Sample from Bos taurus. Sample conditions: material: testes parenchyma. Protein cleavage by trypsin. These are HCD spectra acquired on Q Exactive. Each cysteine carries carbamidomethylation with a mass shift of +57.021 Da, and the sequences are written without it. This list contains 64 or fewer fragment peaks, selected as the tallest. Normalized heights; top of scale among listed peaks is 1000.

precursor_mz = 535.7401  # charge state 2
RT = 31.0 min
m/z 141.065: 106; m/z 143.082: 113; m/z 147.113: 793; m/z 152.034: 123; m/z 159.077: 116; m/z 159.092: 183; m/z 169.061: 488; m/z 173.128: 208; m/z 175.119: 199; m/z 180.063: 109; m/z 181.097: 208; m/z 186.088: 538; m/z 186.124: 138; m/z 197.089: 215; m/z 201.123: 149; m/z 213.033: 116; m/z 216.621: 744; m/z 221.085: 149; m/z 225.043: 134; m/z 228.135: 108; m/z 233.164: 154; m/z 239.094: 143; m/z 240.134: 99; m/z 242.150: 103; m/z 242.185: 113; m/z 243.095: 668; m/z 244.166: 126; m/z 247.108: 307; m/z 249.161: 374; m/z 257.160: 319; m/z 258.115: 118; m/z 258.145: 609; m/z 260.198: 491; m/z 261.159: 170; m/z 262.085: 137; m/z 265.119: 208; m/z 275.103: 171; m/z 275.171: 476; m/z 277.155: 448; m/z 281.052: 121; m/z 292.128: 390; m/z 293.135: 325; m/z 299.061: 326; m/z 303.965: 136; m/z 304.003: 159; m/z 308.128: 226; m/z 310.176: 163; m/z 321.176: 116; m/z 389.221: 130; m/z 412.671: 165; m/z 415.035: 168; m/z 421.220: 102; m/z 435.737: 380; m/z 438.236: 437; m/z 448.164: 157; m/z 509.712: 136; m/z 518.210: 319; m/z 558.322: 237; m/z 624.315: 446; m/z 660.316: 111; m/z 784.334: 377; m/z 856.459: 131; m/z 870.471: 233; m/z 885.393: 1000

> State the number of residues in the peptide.
Peptide length = 8 residues.

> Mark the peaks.
y1 147.113; immonium W 159.092; b2-NH3 169.061; b2 186.088; y2-H2O 257.160; y2-NH3 258.145; y2 275.171; y3 438.236; int(TCW) 448.164; y4 624.315; y6 885.393

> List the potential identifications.
GQTCWYQK
Confidence: 99%